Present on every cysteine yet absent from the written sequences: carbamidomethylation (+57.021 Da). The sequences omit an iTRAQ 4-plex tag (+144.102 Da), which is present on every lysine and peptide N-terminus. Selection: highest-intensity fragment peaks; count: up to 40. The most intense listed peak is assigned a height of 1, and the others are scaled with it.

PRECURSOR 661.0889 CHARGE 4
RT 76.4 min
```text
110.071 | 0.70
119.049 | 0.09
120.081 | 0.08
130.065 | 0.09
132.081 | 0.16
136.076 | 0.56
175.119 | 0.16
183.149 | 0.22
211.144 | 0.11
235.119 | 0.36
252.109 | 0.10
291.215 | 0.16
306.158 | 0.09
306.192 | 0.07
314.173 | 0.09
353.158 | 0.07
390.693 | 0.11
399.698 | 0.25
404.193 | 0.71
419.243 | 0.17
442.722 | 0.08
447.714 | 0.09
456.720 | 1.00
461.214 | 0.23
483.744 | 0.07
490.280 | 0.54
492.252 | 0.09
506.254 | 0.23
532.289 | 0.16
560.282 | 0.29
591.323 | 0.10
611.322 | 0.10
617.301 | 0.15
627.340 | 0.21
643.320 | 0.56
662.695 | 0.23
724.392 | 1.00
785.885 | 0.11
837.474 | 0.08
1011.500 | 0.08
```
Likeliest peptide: SGDGVTHNVPIYEGYALPHAIMR (prob. 0.99)
Modifications: only the fixed ones
Theoretical neutral mass: 2640.3240 Da
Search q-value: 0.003
Observed mass: 2640.326 Da
Identified fragments:
| m/z | ion |
|---|---|
| 110.071 | imm. H |
| 136.076 | imm. Y |
| 175.119 | y1 |
| 183.149 | internal PI-CO |
| 211.144 | internal PI |
| 235.119 | internal PH |
| 252.109 | internal HN |
| 306.158 | y2 |
| 314.173 | y5++ |
| 353.158 | internal THN |
| 390.693 | b7-H2O++ |
| 399.698 | b7++ |
| 404.193 | b3 |
| 419.243 | y3 |
| 447.714 | b8-H2O++ |
| 456.720 | b8++ |
| 461.214 | b4 |
| 490.280 | y4 |
| 506.254 | b9++ |
| 560.282 | b5 |
| 611.322 | b11++ |
| 627.340 | y5 |
| 643.320 | b6-H2O |
| 724.392 | y6 |
| 785.885 | b14++ |
| 837.474 | y7 |
| 1011.500 | b9 |

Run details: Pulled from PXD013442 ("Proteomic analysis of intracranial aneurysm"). Organism: Homo sapiens. Digest: trypsin. Fragmentation by HCD; spectra measured on LTQ Orbitrap.